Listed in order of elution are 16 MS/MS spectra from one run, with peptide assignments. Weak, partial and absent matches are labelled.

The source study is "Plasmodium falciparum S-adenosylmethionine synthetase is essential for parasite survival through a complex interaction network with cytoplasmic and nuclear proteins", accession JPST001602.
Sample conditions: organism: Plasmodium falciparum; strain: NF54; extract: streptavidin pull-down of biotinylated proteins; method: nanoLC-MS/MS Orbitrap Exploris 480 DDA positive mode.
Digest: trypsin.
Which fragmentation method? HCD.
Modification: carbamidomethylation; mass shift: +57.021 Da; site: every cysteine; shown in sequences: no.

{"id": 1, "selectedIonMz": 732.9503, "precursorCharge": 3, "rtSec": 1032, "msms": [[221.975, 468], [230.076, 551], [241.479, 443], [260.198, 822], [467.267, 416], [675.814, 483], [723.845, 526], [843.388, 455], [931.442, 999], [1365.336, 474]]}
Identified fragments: [(260.20, "y2 +IK"), (230.08, "b2 +ND")]
Top candidate: NDCNDNNSCNTDFHNDIK - weak

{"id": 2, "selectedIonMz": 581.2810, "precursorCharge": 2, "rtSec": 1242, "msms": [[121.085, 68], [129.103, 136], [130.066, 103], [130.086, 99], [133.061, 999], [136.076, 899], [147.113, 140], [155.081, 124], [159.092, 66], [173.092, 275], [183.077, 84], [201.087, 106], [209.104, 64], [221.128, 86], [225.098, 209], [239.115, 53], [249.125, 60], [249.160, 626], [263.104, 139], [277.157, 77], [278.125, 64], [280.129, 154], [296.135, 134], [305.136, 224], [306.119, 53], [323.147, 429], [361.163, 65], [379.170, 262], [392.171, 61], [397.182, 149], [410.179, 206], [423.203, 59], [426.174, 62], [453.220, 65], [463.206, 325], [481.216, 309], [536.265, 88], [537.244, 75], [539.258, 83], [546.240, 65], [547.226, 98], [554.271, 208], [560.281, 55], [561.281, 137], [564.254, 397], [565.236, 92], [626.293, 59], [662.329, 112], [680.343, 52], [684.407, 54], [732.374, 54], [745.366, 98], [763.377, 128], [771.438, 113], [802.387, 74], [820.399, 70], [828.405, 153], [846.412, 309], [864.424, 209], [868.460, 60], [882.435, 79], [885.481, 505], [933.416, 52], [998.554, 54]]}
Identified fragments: [(147.11, "y1 +K"), (239.12, "b2 +HT"), (296.14, "b3 +G"), (410.18, "b4 +N"), (564.25, "b6 +GP"), (129.10, "y1-H2O"), (130.09, "y1-NH3"), (278.13, "b3-H2O"), (392.17, "b4-H2O"), (225.10, "b5-H2O^2"), (546.24, "b6-H2O"), (547.23, "b6-NH3"), (136.08, "imm. Y")]
Top candidate: HTGNGPYKCK - weak

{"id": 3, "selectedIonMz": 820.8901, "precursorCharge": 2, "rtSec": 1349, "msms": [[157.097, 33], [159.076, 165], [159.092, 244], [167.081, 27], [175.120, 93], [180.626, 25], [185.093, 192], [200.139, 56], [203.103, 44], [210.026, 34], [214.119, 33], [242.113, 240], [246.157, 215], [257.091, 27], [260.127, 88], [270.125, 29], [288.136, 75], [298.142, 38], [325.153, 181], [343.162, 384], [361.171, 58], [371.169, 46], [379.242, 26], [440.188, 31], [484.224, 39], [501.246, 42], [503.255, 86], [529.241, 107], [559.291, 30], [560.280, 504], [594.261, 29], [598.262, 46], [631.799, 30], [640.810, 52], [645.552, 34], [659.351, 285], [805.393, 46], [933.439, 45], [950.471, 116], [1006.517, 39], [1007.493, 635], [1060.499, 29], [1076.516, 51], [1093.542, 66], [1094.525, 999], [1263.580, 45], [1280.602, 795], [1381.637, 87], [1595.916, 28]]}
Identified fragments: none
Top candidate: unassigned

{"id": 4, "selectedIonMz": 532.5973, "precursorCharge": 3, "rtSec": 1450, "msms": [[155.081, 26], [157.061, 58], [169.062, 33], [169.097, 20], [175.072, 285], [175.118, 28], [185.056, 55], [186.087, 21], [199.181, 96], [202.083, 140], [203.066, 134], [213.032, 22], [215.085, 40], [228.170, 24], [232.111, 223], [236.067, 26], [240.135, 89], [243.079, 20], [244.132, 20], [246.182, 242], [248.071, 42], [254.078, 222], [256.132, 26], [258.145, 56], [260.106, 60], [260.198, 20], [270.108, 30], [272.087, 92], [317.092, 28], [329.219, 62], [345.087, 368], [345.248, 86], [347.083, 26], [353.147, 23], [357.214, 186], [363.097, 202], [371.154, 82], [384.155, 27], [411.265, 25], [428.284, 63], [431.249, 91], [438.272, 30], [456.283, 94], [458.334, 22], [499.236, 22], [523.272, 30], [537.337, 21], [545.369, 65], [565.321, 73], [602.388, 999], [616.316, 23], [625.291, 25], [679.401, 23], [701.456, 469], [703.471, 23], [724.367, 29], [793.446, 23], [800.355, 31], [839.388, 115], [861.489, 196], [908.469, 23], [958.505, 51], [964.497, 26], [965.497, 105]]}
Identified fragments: none
Top candidate: no confident match

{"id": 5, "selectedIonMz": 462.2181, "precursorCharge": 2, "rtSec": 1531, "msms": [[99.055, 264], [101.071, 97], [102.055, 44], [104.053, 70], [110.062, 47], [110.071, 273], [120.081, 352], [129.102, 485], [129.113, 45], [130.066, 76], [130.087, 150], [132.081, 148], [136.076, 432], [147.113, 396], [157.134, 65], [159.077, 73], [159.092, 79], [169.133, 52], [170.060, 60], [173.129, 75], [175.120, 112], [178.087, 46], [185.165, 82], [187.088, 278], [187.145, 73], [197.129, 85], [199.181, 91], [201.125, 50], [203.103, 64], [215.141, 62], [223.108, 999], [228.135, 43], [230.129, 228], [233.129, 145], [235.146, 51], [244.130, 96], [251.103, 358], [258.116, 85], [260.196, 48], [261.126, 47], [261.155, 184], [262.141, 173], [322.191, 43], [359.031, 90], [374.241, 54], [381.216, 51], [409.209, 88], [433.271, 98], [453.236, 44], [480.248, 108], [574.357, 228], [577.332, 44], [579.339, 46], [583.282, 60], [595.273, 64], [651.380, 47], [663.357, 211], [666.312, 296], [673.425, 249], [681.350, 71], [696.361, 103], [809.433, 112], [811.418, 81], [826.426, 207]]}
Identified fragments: [(147.11, "y1 +K"), (262.14, "y2 +D"), (409.21, "y3 +F"), (480.25, "y4 +A"), (595.27, "y5 +D"), (666.31, "y6 +A"), (129.10, "y1-H2O"), (130.09, "y1-NH3"), (244.13, "y2-H2O"), (230.13, "a2"), (120.08, "imm. F"), (159.09, "imm. W")]
Top candidate: AWADAFDK - very strong

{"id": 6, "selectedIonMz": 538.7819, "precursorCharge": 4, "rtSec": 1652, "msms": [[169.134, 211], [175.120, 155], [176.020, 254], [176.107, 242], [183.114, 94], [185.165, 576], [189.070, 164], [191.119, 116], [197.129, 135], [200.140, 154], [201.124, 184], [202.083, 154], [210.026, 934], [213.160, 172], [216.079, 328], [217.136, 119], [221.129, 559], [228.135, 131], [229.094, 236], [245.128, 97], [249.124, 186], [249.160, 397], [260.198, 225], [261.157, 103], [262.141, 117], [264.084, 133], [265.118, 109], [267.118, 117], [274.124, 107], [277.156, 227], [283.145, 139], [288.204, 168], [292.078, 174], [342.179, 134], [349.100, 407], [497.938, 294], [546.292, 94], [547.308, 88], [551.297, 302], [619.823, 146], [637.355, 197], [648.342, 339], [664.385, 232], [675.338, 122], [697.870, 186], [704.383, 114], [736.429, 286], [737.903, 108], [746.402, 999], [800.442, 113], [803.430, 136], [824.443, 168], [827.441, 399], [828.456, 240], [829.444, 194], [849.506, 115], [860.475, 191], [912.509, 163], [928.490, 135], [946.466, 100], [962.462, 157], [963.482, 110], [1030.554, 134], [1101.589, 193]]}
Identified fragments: none
Top candidate: not identified

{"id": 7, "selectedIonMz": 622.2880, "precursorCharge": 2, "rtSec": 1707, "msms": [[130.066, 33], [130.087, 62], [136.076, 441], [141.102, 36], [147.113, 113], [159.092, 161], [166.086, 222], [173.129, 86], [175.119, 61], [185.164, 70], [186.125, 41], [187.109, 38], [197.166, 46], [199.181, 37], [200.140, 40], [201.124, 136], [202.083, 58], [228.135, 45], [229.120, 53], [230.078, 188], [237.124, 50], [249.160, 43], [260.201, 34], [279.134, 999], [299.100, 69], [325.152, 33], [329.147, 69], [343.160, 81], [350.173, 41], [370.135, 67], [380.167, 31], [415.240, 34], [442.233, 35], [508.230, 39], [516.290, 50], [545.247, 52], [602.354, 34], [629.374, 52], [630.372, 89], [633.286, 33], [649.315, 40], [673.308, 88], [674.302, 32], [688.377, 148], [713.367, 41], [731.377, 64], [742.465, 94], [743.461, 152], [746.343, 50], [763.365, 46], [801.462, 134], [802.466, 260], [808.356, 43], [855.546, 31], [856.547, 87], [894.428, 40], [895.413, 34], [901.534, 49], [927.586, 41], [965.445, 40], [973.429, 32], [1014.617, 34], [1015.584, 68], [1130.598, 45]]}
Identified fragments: none
Top candidate: unknown

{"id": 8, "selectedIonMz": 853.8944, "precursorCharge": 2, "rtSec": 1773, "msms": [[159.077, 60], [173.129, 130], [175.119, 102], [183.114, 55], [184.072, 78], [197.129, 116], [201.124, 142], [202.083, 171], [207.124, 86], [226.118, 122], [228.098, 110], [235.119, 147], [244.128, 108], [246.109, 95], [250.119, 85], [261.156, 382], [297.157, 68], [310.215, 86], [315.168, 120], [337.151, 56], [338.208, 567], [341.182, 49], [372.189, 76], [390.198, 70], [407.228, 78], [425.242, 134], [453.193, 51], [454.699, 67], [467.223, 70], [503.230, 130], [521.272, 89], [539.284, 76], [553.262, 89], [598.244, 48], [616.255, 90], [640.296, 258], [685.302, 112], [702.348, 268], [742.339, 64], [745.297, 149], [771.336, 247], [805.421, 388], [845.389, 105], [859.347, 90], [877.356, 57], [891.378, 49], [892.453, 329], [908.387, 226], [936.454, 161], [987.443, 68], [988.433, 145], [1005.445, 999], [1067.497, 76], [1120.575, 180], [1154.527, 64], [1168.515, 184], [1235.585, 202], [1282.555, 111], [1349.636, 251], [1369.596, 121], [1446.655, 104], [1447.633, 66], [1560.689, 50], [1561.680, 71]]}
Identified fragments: [(261.16, "y2 +NK"), (390.20, "y3 +E"), (553.26, "y4 +Y"), (640.30, "y5 +S"), (771.34, "y6 +M"), (908.39, "y7 +H"), (454.70, "y7^2"), (1005.45, "y8 +P"), (503.23, "y8^2"), (1168.52, "y9 +Y"), (1282.56, "y10 +N"), (1369.60, "y11 +S"), (685.30, "y11^2"), (338.21, "b3 +[-17.0265]-QIL"), (425.24, "b4 +S"), (539.28, "b5 +N"), (702.35, "b6 +Y"), (936.45, "b8 +PH"), (1067.50, "b9 +M"), (1154.53, "b10 +S"), (1446.66, "b12 +YE"), (1560.69, "b13 +N"), (244.13, "y2-NH3"), (372.19, "y3-H2O"), (891.38, "y7-NH3"), (987.44, "y8-H2O"), (988.43, "y8-NH3"), (407.23, "b4-H2O"), (521.27, "b5-H2O"), (197.13, "a2"), (310.22, "a3"), (845.39, "precursor-NH3^2"), (173.13, "int LS-CO"), (183.11, "int LS-H2O"), (184.07, "int SN-H2O"), (201.12, "int LS"), (202.08, "int SN"), (207.12, "int PH-CO"), (235.12, "int PH"), (297.16, "int LSN-H2O"), (315.17, "int LSN"), (453.19, "int PHMS"), (616.26, "int PHMSY"), (745.30, "int PHMSYE"), (1561.68, "b13 iso1")]
Top candidate: [-17.0265]-QILSNYPHMSYENK - very strong

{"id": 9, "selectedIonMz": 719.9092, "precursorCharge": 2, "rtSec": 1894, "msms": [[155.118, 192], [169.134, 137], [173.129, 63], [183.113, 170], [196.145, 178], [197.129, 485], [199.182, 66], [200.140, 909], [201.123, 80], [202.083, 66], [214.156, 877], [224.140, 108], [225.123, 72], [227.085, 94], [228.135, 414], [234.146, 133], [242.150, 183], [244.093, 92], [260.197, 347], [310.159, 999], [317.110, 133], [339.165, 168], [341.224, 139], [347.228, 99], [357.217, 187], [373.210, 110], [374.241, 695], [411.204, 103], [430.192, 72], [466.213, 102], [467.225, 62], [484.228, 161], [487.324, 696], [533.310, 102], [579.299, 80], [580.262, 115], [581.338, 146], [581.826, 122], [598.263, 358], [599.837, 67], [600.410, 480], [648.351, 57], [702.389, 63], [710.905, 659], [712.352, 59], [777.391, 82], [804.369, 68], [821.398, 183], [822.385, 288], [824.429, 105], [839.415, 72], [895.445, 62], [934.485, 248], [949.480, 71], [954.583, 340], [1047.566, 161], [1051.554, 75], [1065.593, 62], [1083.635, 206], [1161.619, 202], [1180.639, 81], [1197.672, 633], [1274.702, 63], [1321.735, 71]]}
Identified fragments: none
Top candidate: no reliable match

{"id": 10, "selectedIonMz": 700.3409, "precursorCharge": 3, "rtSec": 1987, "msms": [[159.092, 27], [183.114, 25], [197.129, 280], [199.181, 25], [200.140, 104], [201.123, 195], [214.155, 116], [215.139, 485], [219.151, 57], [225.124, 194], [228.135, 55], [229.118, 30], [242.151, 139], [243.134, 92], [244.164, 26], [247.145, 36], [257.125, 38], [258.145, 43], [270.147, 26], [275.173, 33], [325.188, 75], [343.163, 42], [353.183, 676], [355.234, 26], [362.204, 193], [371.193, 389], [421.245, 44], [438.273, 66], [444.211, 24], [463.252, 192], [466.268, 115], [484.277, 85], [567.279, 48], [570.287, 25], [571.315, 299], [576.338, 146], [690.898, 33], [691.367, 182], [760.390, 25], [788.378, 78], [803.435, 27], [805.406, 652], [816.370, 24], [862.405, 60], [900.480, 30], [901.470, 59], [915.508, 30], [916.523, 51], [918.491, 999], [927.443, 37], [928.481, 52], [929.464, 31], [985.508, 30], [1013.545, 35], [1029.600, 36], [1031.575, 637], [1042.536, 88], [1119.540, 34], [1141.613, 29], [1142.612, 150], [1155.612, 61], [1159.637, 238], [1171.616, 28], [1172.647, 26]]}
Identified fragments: none
Top candidate: no reliable match

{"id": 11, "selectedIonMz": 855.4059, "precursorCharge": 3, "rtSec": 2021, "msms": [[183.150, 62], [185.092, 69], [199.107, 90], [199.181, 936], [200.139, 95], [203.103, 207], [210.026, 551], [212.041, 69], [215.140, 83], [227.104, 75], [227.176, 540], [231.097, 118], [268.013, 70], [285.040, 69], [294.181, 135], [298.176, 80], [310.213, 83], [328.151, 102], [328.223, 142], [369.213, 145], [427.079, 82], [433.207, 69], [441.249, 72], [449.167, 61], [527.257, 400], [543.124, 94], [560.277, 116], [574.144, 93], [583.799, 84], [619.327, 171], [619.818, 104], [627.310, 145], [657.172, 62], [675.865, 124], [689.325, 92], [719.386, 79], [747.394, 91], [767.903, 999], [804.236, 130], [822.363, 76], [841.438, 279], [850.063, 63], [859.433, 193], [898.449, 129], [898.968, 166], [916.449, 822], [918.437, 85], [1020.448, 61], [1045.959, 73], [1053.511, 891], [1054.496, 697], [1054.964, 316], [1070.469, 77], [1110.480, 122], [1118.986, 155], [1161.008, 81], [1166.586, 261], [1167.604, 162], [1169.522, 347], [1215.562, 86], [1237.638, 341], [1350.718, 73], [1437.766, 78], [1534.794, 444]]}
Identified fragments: none
Top candidate: unknown

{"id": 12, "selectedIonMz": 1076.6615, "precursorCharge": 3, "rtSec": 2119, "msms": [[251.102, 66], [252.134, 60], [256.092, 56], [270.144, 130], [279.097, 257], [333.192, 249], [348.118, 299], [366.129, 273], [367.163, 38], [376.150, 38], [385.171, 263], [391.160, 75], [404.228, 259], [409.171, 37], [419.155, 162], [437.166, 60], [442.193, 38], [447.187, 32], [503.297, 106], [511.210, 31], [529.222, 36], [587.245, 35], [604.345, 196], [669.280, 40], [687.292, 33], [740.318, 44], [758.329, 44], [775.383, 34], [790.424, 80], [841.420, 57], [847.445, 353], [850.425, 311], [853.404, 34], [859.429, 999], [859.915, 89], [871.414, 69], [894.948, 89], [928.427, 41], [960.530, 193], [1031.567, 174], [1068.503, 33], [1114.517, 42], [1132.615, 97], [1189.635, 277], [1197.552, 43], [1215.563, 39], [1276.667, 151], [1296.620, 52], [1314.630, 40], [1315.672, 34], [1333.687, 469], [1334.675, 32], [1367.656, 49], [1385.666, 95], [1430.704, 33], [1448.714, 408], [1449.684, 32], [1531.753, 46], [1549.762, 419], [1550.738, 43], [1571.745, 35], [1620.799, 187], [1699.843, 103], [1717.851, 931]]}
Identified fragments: none
Top candidate: unidentified

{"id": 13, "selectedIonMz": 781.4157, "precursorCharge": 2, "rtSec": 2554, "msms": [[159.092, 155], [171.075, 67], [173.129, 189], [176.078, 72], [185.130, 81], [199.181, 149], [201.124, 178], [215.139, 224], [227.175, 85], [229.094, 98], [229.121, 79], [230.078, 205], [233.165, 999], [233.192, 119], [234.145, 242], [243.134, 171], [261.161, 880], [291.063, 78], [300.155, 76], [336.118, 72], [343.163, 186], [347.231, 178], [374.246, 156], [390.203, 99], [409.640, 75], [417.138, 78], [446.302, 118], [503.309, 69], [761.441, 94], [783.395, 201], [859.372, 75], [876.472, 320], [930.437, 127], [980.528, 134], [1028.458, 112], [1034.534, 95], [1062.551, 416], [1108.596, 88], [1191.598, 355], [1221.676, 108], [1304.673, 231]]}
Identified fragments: none
Top candidate: no confident match

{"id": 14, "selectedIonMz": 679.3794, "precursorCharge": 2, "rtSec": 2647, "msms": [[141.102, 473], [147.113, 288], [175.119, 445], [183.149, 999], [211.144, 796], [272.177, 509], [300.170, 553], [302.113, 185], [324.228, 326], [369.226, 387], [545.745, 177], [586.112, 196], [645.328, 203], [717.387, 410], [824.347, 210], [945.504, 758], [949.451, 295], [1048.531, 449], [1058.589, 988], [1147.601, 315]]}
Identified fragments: [(175.12, "y1 +R"), (717.39, "y6"), (945.50, "y8 +DI"), (1058.59, "y9 +L"), (300.17, "b2 +LW"), (272.18, "a2")]
Top candidate: LWLDILLNSDR - strong

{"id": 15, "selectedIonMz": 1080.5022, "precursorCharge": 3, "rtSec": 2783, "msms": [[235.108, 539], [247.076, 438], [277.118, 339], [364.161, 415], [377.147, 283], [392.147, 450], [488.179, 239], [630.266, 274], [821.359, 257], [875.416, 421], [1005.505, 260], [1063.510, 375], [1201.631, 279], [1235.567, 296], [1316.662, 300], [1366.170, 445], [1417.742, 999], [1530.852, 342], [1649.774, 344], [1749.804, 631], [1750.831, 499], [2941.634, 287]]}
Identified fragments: [(1201.63, "y10"), (1316.66, "y11 +D"), (1749.80, "y15"), (875.42, "y15^2"), (1005.51, "y17^2 +FI"), (235.11, "b2 +FS"), (364.16, "b3-H2O"), (377.15, "int DNF")]
Top candidate: FSFEDFDLDNFITNSMDLDNKDENIIK - weak

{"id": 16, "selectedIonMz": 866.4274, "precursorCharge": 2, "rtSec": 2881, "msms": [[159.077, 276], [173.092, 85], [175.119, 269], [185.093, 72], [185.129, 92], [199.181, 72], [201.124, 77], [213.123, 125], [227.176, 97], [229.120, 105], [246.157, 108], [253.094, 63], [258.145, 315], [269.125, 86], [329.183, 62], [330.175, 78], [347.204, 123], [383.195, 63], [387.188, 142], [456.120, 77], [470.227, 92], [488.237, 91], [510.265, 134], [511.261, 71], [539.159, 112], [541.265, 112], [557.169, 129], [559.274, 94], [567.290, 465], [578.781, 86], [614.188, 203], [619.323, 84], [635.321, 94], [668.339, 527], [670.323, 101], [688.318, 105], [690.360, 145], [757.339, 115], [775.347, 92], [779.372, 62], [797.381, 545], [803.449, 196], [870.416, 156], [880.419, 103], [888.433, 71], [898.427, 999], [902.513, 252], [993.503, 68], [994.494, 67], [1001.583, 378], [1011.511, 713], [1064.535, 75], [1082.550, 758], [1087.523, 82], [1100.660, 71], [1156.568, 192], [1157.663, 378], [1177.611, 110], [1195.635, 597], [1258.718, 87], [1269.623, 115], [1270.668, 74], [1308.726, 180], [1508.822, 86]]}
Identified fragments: none
Top candidate: unidentified
Several fragments fit a peptide of similar m/z: SAVETAESIQASLIIALTETGYTAR [z=3] - b2 159.08, y1 175.12, y2 246.16, b3 258.15, y3 347.20, b4 387.19, b5 488.24, y4 510.27, b6 559.27, y5 567.29, y6 668.34, b7 688.32, b8 775.35, y7 797.38, b9 888.43, y8 898.43, y9 1011.51, y10 1082.55, b11 1087.52, y11 1195.64